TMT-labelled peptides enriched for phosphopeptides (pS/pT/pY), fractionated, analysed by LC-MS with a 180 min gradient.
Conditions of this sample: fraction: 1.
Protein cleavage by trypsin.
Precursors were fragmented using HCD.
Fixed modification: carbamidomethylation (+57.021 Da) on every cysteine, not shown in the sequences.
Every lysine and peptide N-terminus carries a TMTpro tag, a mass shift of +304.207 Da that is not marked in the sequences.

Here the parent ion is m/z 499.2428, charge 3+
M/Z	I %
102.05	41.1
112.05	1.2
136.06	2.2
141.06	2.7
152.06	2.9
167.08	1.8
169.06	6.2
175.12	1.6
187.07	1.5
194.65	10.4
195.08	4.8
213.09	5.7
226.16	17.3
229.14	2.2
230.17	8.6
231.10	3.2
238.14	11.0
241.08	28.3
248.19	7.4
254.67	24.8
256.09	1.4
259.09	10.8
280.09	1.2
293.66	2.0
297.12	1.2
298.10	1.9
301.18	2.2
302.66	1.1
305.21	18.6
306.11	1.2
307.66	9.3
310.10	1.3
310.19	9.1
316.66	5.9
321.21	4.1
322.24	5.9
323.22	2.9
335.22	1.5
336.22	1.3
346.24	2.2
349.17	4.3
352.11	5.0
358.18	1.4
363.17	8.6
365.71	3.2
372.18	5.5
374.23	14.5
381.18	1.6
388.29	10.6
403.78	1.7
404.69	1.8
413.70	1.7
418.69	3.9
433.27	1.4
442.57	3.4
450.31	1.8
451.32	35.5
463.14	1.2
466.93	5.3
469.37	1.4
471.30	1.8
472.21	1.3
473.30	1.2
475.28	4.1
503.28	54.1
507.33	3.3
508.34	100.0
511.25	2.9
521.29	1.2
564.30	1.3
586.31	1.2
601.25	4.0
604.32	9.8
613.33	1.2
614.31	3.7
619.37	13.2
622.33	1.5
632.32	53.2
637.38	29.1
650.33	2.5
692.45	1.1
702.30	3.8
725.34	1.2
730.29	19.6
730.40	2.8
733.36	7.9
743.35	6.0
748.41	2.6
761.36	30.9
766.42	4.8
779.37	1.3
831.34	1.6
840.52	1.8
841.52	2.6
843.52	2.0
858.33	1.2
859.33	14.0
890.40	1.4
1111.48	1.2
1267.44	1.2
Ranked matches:
  S(+79.97)EEEEGK (0.99)
Error: -2.3 ppm; Matched intensity: 68%; Backbone bonds with an ion: 6 of 6; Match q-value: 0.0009; Measured neutral mass: 1494.707 Da; Peptide ends: one end was not made by the enzyme; Stretches of unproven order: none
Ions assigned: 102.05 (immonium E); 169.06 (int. EG-18); 187.07 (int. EG); 226.16 (y1^2+); 231.10 (int. EE-28); 241.08 (int. EE-18); 254.67 (y2^2+); 259.09 (int. EE); 305.21 (intact tag); 310.19 (y3-18^2+); 451.32 (y1); 472.21 (b1); 503.28 (b2-98); 508.34 (y2); 601.25 (b2); 619.37 (y3-18); 632.32 (b3-98); 637.38 (y3); 702.30 (a3); 730.29 (b3); 748.41 (y4-18); 761.36 (b4-98); 766.42 (y4); 831.34 (a4); 859.33 (b4); 890.40 (b5-98)